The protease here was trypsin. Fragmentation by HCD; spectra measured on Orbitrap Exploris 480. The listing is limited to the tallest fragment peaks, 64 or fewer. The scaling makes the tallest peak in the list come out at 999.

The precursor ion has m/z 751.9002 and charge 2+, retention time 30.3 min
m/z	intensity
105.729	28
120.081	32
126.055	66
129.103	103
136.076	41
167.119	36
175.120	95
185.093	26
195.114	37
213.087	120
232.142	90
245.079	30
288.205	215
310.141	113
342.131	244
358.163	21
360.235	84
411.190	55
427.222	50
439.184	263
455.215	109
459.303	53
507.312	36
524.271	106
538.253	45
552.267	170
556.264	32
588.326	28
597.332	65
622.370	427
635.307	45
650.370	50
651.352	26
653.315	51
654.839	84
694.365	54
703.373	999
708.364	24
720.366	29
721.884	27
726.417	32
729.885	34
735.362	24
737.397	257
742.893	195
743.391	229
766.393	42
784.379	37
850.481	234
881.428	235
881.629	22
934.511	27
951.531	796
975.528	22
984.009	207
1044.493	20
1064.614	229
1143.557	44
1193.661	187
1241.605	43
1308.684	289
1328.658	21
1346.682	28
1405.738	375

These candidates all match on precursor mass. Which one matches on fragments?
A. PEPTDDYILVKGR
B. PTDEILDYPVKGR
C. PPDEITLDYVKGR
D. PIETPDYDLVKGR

Choose C, PPDEITLDYVKGR. Ion types: b and y; matched: 9 for A, 11 for B, 22 for C and 11 for D.

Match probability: 0.99
Fragment annotation:
y1: 175.120
y2: 232.142
y3: 360.235
y4: 459.303
y5: 622.370
y6: 737.397
y7: 850.481
y8: 951.531
y9: 1064.614
y10: 1193.661
y10(2+): 597.332
y11: 1308.684
y12: 1405.738
y12(2+): 703.373
b2: 195.114
b3: 310.141
b4: 439.184
b5: 552.267
b6: 653.315
b8: 881.428
b9: 1044.493
b10: 1143.557
y6-17: 720.366
y8-17: 934.511
y10-18(2+): 588.326
y12-18(2+): 694.365
b6-18: 635.307
a2: 167.119
a4: 411.190
a5: 524.271
parent-18(2+): 742.893
parent-17(2+): 743.391
int. PD-28: 185.093
int. PD: 213.087
int. DE: 245.079
int. PDE: 342.131
int. DEI: 358.163
int. PDEI: 455.215
int. PDEIT: 556.264
immonium Y: 136.076